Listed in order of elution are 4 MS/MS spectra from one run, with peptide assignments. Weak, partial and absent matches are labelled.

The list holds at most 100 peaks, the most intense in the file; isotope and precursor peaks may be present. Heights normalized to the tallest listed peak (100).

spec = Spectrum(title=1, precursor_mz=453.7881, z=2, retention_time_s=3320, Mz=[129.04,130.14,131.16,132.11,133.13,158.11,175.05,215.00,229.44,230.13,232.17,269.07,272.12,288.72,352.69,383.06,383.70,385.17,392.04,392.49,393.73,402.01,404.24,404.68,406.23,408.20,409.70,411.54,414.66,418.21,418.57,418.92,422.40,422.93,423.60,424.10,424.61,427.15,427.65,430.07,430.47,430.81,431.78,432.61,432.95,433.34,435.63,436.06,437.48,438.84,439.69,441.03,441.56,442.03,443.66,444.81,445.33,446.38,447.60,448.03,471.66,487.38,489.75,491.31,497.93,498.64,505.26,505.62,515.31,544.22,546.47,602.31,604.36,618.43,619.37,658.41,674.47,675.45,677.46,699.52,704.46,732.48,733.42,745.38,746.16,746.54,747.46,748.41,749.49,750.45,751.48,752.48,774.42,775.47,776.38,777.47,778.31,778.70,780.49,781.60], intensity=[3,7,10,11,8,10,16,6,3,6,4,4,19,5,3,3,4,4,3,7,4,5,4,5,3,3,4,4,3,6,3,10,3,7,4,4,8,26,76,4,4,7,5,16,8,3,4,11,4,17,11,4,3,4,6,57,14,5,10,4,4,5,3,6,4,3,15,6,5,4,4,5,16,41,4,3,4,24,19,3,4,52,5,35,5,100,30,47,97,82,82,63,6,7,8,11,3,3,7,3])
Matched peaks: none
First choice: unassigned

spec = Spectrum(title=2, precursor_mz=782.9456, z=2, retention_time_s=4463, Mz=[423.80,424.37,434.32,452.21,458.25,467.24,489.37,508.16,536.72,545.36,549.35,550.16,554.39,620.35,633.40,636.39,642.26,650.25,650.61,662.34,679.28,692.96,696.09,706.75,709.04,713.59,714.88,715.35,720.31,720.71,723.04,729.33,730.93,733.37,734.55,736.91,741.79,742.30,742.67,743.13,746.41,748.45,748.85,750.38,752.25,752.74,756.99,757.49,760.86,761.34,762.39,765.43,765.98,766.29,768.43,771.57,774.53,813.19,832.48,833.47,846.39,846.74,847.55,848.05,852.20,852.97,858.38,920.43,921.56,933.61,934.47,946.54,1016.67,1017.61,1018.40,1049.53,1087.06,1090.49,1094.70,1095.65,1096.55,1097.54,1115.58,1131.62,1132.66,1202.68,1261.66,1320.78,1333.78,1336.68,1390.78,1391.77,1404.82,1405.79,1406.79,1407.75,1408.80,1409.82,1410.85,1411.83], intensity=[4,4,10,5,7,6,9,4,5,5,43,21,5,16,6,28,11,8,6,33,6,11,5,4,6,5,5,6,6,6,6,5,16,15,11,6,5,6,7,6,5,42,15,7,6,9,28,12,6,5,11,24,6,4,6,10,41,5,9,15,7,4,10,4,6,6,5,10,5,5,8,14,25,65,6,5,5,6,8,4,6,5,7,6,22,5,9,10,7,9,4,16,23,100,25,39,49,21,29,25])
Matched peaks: y4 458.25, y5 545.36, y8 832.48, y10 1016.67, y11 1131.62, b1 434.32, b2 549.35, b3 620.35, b4 733.37, b5 846.39, b6 933.61, b11 1390.78, b4-H2O 715.35, b9-H2O 1202.68, b2 isotope 550.16
First choice: (tmtpro)-EDALLSSSLVAR
Confidence: 0.90
Mods: a TMTpro tag on the N-terminus
Elemental formula: C61[13C]7H118N16[15N]2O23
Error: -1.7 ppm
Organism: Streptomyces formicae
Stretches of unproven order: L9-A11

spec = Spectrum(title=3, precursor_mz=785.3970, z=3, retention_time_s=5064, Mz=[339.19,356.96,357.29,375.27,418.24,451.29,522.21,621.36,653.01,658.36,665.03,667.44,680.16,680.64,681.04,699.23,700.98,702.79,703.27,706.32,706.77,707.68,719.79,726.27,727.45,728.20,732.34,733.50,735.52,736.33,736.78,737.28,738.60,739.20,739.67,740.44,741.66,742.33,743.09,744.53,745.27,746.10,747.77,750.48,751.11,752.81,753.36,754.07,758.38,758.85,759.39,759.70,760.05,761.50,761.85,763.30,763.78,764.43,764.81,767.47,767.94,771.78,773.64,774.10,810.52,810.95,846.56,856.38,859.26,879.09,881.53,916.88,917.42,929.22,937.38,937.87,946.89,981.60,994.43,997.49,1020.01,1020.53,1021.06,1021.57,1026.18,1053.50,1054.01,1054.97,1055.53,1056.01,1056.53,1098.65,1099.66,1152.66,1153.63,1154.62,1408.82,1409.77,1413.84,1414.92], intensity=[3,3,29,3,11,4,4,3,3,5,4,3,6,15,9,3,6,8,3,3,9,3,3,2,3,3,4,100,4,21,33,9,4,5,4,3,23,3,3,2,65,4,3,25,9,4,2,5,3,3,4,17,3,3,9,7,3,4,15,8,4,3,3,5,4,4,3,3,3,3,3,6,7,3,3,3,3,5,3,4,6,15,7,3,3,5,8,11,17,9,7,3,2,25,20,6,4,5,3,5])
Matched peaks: none
First choice: no reliable match

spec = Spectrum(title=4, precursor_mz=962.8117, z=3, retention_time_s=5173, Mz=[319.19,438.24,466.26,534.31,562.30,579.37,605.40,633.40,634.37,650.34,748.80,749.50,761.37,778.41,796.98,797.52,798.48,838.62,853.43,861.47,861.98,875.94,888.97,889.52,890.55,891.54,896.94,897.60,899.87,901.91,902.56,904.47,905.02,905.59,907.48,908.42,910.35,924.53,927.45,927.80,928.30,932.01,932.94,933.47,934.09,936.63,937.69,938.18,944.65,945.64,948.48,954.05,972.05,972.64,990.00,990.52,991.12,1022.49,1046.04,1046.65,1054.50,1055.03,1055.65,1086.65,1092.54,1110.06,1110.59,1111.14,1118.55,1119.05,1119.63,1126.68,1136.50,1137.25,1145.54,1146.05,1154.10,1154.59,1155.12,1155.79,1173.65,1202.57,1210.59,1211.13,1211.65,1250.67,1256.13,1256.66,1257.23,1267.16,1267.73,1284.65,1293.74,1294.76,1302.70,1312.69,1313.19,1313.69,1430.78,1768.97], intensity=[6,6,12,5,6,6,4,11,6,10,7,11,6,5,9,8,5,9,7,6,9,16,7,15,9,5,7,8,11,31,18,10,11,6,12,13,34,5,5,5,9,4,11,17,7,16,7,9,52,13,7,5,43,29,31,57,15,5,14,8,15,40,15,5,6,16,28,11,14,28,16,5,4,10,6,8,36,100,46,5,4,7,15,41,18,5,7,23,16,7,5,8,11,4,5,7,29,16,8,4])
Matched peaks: none
First choice: no reliable match

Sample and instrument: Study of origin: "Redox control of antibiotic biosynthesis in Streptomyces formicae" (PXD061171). The sample was prepared from Streptomyces formicae. Experimental condition: material: whole-cell biomass; medium: SFM agar; time: 5 days growth. Protease for the digest: trypsin. Data were collected with CID fragmentation on Orbitrap Eclipse. Fragments were measured at unit resolution, so match them within 0.5 m/z.